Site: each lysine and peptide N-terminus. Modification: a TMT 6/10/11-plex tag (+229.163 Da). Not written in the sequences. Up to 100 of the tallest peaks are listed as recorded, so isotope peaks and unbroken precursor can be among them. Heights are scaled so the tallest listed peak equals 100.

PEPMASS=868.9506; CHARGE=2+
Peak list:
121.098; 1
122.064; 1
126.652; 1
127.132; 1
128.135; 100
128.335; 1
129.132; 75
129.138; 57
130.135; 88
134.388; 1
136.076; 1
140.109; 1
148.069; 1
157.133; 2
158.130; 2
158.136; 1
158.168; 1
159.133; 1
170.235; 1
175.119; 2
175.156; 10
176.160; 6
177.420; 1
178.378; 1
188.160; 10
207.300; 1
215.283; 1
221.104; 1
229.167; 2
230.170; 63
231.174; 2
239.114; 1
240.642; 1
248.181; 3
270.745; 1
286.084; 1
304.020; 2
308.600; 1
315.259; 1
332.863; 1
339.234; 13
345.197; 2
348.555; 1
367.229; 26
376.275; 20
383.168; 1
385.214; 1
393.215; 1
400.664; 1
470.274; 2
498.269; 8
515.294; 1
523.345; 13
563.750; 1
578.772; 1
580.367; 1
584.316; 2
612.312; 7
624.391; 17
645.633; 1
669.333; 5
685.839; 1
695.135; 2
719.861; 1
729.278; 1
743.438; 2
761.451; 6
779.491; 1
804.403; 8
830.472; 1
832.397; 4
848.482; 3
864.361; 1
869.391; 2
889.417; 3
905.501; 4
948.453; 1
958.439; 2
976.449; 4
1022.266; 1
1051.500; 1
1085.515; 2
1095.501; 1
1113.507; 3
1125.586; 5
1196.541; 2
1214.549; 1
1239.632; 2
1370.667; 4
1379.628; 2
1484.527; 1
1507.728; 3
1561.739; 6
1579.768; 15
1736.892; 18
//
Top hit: HMNGYGSHTFK
How sure: confident, 99%
Modifications: only the fixed ones
Formula: C72[13C]8H119N19[15N]2O20S
Mass error: -0.2 ppm
Backbone bonds with an ion: 10 of 10
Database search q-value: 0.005
Neutral mass: 1735.887 Da
Fragment assignments: y(1) +K = 376.275; y(2) +F = 523.345; y(3) +T = 624.391; y(4) +H = 761.451; y(5) +S = 848.482; y(6) +G = 905.501; y(8) +GY = 1125.586; y(9) +N = 1239.632; y(10) +M = 1370.667; y(10)^2 = 685.839; b(1) +H = 367.229; b(2) +M = 498.269; b(3) +N = 612.312; b(4) +G = 669.333; b(5) +Y = 832.397; b(6) +G = 889.417; b(7) +S = 976.449; b(8) +H = 1113.507; b(9) +T = 1214.549; y(4)-H2O = 743.438; y(5)-H2O = 830.472; b(7)-H2O = 958.439; b(8)-H2O = 1095.501; b(9)-H2O = 1196.541; a(1) = 339.234; a(2) = 470.274; a(3) = 584.316; a(5) = 804.403; a(7) = 948.453; a(8) = 1085.515; precursor = 1736.892; int. HT-H2O = 221.104; int. HT = 239.114; int. GSHT = 383.168; immonium Y = 136.076; intact tag = 230.170; reporter = 127.132; reporter = 128.135; reporter = 129.132; reporter = 129.138; reporter = 130.135; intact tag iso1 = 231.174

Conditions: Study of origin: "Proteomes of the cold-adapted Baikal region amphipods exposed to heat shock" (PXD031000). Conditions of this sample: organism: Eulimnogammarus verrucosus; material: whole body; mixed conditions: heat shock (24.6 °C, 24 h), control 6 °C before and after exposition, pooled reference. The proteins were cleaved with trypsin. Data were collected on Q Exactive. Note that fragments of known charge are reported as if singly charged.